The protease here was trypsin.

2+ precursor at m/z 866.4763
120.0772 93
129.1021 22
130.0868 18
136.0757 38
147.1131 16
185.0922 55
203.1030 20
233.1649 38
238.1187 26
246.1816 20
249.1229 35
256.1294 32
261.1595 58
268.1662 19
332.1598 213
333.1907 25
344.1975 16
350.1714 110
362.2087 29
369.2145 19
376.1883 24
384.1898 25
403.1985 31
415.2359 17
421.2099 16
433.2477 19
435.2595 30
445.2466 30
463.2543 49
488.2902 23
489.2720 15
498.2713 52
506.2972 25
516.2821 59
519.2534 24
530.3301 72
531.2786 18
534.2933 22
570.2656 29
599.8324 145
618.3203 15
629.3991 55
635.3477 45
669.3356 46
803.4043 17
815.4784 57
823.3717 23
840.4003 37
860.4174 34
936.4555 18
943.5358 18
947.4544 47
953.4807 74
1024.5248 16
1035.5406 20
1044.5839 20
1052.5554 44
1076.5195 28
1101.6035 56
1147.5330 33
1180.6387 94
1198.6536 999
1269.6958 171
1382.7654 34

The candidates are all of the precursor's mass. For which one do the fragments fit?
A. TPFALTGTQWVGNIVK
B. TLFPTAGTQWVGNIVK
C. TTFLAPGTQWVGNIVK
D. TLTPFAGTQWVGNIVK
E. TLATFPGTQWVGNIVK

Select C (TTFLAPGTQWVGNIVK). Matched fragment ions of the b and y series: 8 for A, 9 for B, 16 for C, 8 for D and 11 for E.

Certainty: near certain
Peak annotations: 129.1021 y1-H2O; 130.0868 y1-NH3; 147.1131 y1; 185.0922 b2-H2O; 203.1030 b2; 233.1649 FL-CO internal; 238.1187 PGT-H2O internal; 246.1816 y2; 249.1229 TF internal; 256.1294 PGT internal; 261.1595 FL internal; 332.1598 b3-H2O; 344.1975 TFL-H2O internal; 350.1714 b3; 362.2087 TFL internal; 384.1898 PGTQ internal; 433.2477 TFLA internal; 435.2595 a4; 445.2466 b4-H2O; 463.2543 b4; 506.2972 a5; 516.2821 b5-H2O; 530.3301 y5; 534.2933 b5; 570.2656 PGTQW internal; 599.8324 y11 2+; 629.3991 y6; 635.3477 y12 2+; 669.3356 PGTQWV internal; 815.4784 y7; 943.5358 y8; 1044.5839 y9; 1101.6035 y10; 1180.6387 y11-H2O; 1198.6536 y11; 1269.6958 y12
Likely also present: SSKDLPPKTPLGLLLDNTNFYAESGGQVADTGR, charge 4, m/z 866.19; its peaks: 333.1907 y3; 519.2534 y5; 531.2786 b5; 618.3203 y6; 803.4043 y8; 860.4174 y9; 947.4544 y10; 1147.5330 y12